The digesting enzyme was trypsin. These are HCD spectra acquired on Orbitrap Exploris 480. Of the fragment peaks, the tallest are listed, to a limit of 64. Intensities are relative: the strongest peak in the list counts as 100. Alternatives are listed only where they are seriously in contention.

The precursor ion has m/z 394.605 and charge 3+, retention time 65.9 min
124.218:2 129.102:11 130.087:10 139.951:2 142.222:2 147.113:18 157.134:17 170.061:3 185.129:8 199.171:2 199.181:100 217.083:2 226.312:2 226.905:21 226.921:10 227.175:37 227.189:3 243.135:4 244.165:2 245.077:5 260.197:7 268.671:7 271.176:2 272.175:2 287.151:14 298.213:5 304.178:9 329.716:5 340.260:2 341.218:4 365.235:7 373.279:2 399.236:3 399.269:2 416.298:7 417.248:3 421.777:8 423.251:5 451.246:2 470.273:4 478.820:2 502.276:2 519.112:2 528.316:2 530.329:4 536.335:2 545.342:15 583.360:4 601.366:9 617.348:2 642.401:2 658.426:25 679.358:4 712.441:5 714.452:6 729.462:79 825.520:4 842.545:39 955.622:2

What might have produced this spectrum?
LLILALERLK
Confidence in the match: secure

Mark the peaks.
- a2, 199.181
- y6, 729.462
- y7, 842.545
- b2, 227.175
- y5, 658.426
- y1, 147.113
- internal LA-CO, 157.134
- y4, 545.342
- y1-H2O, 129.102
- y1-NH3, 130.087
- y7++, 421.777
- internal LA, 185.129
- y2, 260.197
- y6++, 365.235
- y3, 416.298
- y6-NH3, 712.441
- y5++, 329.716
- internal ILA, 298.213
- internal ALER, 470.273
- y7-NH3, 825.520
- internal LE, 243.135
- internal LER, 399.236
- b3, 340.260
- y4-NH3, 528.316
- y3-NH3, 399.269
- y8, 955.622

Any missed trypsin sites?
Total missed: 1 (after R8).

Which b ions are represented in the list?
b2 and b3.

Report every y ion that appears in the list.
y1, y2, y3, y4, y5, y6, y7 and y8.

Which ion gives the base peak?
m/z: 199.181 | Ion: a2 | Description: the first 2 residues (LL), charge 1+, minus CO